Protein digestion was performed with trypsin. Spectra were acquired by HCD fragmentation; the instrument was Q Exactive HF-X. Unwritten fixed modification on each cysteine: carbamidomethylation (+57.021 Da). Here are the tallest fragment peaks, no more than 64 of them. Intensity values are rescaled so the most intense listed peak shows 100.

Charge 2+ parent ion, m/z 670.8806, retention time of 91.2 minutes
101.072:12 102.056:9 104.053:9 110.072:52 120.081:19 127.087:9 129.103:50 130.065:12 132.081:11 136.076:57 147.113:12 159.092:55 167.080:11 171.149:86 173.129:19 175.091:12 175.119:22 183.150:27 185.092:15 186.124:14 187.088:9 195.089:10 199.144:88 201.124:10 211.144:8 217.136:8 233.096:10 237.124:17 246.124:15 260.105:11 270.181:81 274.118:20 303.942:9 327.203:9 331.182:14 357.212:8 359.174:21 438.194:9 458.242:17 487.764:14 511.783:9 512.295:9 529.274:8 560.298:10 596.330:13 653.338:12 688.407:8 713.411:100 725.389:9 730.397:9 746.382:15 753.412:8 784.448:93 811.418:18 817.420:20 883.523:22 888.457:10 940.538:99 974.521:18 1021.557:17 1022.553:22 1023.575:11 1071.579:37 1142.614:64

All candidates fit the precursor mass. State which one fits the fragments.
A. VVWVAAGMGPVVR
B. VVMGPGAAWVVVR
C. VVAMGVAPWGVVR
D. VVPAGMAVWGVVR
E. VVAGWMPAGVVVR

C

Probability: 99%
Annotation: {"Imm-M": 104.053, "Imm-W": 159.092, "a2": 171.149, "y1": 175.119, "b2": 199.144, "int. AMG": 260.105, "b3": 270.181, "y6 2+": 357.212, "int. VAMG": 359.174, "b5": 458.242, "y6": 713.411, "y7": 784.448, "y8": 883.523, "y9": 940.538, "y10": 1071.579, "y11": 1142.614}